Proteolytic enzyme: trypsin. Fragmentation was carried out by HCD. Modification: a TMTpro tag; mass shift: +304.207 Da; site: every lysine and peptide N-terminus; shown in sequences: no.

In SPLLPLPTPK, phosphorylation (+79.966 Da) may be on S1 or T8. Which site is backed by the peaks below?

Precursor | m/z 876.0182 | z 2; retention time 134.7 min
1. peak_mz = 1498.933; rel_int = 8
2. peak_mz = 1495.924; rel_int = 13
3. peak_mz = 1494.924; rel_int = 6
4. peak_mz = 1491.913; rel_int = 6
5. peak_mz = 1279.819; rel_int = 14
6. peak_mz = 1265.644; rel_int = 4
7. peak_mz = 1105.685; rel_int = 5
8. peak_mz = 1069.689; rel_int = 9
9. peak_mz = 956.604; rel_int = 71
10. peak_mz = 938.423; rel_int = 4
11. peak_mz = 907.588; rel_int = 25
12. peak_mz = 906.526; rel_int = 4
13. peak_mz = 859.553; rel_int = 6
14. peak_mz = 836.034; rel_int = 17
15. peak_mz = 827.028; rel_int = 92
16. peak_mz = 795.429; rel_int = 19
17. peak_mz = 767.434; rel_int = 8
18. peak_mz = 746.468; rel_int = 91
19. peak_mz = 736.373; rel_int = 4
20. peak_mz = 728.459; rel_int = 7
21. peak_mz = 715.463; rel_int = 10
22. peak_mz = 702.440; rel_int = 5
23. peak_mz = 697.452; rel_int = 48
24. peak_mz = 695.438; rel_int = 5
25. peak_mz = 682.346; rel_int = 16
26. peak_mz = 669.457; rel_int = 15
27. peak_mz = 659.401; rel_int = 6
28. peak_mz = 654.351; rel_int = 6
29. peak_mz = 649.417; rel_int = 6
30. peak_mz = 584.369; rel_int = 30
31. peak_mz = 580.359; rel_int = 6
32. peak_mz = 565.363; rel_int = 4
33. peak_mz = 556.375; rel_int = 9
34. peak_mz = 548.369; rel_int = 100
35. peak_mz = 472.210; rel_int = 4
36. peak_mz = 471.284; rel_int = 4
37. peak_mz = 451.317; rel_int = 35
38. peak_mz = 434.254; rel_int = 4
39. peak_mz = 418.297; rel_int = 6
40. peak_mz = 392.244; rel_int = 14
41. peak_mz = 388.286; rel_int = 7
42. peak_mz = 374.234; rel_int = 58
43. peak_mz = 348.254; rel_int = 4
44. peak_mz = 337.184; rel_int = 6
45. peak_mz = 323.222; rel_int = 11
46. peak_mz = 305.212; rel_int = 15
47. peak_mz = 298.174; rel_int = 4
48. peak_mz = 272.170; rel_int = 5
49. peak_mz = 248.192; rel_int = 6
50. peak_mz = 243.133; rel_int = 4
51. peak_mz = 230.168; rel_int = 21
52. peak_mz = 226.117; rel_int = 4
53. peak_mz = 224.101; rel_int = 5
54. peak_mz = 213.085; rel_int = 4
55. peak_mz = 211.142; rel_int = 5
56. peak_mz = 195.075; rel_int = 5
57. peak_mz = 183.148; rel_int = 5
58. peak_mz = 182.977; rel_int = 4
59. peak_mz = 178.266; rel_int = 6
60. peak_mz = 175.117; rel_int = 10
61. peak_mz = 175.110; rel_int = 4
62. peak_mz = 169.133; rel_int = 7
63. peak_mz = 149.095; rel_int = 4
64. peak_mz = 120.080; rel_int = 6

Checked against y4 at 746.468, b4 at 795.429 and y6 at 956.604: S1 fits, no fit for T8. S[+79.9663]PLLPLPTPK, with S1 as the site.

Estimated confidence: firm
Fragment assignments: y2 548.369; parent-H3PO4++ 827.028; y4 746.468; y6 956.604; b4-H3PO4 697.452; y1 451.317; b3-H3PO4 584.369; b6-H3PO4 907.588; b4 795.429; b3 682.346; intact tag 305.212; y9 1279.819; y7 1069.689; a4 767.434; y4-H2O 728.459; a3 654.351; y5 859.553; y3 649.417; b8-H3PO4 1105.685; int. PL-CO 183.148; int. PL 211.142; b1 472.210; b2-H3PO4 471.284